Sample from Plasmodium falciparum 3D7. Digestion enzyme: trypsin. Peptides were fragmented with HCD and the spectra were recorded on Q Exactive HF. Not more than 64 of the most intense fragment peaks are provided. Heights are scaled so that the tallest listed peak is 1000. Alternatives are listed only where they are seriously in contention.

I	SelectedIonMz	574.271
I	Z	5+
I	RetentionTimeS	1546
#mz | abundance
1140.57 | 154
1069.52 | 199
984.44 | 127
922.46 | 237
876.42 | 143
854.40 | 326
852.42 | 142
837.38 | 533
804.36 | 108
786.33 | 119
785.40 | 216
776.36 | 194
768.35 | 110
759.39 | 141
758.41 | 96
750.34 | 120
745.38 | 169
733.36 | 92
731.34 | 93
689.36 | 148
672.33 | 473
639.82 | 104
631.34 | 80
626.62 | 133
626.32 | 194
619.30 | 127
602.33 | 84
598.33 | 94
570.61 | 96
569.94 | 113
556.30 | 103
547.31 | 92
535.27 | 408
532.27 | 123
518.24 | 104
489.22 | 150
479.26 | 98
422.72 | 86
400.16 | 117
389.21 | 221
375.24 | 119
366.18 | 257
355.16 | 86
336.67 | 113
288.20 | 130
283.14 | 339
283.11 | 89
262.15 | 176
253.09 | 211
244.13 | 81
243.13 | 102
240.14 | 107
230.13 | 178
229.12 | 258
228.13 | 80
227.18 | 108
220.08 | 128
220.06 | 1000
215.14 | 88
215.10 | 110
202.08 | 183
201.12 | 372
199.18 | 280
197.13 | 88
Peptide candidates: {"IDKEGC(cam)TVAWGVC(cam)NHAFHLHC(cam)ISR": "firm, 99%"}
Modifications: carbamidomethylation on C6, carbamidomethylation on C13 and carbamidomethylation on C21
Molecular formula: C123H187N39O35S3
Intensity explained: 33%
Bond coverage: 12 of 23
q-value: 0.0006
Protein match: E3 ubiquitin-protein ligase RBX1, putative (PF3D7_0319100, O77367)
Position in protein: 62-85
Explained peaks: 201.12: a2, 229.12: b2, 262.15: y2, 336.67: y5++, 375.24: y3, 518.24: y4-NH3, 535.27: y4, 569.94: y14+++, 672.33: y5, 776.36: y12++, 785.40: y6, 786.33: b7-H2O, 804.36: b7, 854.40: y14++, 922.46: y7, 1069.52: y8, 1140.57: y9